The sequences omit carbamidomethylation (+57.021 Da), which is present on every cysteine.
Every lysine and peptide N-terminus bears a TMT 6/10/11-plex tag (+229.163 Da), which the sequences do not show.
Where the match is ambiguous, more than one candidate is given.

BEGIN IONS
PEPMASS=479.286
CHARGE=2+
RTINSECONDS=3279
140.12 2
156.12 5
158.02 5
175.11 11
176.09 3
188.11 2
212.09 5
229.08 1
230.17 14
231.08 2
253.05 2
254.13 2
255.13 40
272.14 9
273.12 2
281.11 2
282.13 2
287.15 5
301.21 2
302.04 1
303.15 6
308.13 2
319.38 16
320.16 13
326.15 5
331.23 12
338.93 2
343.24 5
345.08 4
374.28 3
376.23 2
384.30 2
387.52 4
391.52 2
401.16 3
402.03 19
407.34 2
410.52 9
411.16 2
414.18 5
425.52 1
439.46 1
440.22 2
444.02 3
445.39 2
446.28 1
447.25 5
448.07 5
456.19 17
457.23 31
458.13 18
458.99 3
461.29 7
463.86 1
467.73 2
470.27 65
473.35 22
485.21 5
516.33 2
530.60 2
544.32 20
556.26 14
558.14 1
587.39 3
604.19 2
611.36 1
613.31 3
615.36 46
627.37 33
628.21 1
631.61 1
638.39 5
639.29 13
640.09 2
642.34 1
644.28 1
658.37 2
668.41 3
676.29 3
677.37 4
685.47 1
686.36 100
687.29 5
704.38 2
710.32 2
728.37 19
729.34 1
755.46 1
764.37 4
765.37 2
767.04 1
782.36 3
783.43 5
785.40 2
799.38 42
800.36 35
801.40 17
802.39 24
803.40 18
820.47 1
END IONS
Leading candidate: TPGAAVGR (likely, 75%)
Precursor neutral mass: 956.557 Da
Ions assigned: 175.11 y1 | 303.15 a1 | 331.23 y3 or b1 | 456.19 y5-NH3 | 457.23 a3 | 470.27 precursor-H2O++ | 473.35 y5 | 485.21 b3 | 556.26 b4 | 627.37 y7 | 628.21 y7 13C | 783.43 b7

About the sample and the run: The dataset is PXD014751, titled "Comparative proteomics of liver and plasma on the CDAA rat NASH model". Organism(s): Rattus norvegicus. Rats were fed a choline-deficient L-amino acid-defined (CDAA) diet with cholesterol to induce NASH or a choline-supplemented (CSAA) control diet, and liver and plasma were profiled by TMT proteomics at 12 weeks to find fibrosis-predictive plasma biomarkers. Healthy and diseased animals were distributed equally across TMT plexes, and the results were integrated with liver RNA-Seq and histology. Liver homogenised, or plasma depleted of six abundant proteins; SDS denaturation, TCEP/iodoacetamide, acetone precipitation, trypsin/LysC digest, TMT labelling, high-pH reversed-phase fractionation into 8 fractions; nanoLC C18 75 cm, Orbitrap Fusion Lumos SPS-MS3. Experimental condition: strain: Han Wistar (RjHan:WI); time: 12 weeks on diet; diet: CDAA and CSAA animals mixed in one TMT plex. Proteolytic enzyme: trypsin. Peptides were fragmented with CID and the spectra were recorded on Orbitrap Fusion Lumos. Fragments were measured at unit resolution, so match them within 0.5 m/z.